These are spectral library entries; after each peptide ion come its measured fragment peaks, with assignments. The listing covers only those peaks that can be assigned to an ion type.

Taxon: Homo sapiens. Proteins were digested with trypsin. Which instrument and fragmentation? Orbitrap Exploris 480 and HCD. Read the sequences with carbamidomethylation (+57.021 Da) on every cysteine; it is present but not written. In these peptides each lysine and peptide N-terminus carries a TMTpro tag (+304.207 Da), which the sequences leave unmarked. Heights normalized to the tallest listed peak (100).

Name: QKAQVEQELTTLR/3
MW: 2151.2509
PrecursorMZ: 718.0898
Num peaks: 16
175.119 100 y1
305.214 57 tag ion
433.269 31 b1
433.294 21 b2²⁺
468.808 28 b3²⁺
490.298 18 y4
532.839 46 b4²⁺
582.372 26 b5²⁺
603.382 50 y5
646.893 43 b6²⁺
775.441 45 b8²⁺
860.485 72 y7
989.522 44 y8
1088.595 41 y9
1216.651 38 y10
1287.689 52 y11
Posterior probability: 99%

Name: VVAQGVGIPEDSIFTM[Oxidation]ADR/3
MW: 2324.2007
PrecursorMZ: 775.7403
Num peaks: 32
157.097 7 internal GV
175.118 22 y1
199.107 24 internal PE-CO
227.102 18 internal PE
305.214 7 tag ion
342.129 9 internal PED
376.287 10 a1
404.282 38 b1
429.161 7 internal PEDS
503.350 50 b2
574.387 44 b3
609.263 7 y5
617.289 7 y11-CH4SO²⁺
649.288 14 y11²⁺
692.334 12 y6-CH4SO
702.445 34 b4
756.333 11 y6
759.466 100 b5
805.419 7 y7-CH4SO
830.542 7 a6
858.534 22 b6
869.416 7 y7
892.450 39 y8-CH4SO
915.556 96 b7
956.448 15 y8
1007.477 41 y9-CH4SO
1028.640 13 b8
1071.476 24 y9
1136.519 13 y10-CH4SO
1200.517 10 y10
1233.572 67 y11-CH4SO
1297.571 33 y11
Posterior probability: 99%

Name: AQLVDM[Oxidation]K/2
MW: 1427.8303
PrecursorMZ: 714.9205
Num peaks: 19
305.213 13 tag ion
348.255 11 a1
376.250 23 b1
451.318 12 y1
476.313 4 a2
504.308 26 b2
534.355 26 y2-CH4SO
589.397 7 a3
598.353 9 y2
617.391 28 b3
649.381 22 y3-CH4SO
682.920 100 p-CH4SO²⁺
748.449 14 y4-CH4SO
803.491 9 a5
812.447 5 y4
831.486 36 b5
861.532 10 y5-CH4SO
914.522 5 b6-CH4SO
989.592 8 y6-CH4SO
Posterior probability: 99%

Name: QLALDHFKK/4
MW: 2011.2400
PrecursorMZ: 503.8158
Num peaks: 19
110.071 100 immonium H
120.081 15 immonium F
225.098 7 internal DH-CO
253.093 7 internal DH
285.134 7 internal HF
305.214 32 tag ion
433.272 72 b1
442.314 28 y2²⁺
451.319 58 y1
491.784 16 b6²⁺
515.848 51 y3²⁺
546.357 50 b2
584.378 20 y4²⁺
617.393 49 b3
641.891 24 y5²⁺
698.433 9 y6²⁺
730.477 12 b4
733.953 7 y7²⁺
845.503 63 b5
Posterior probability: 99%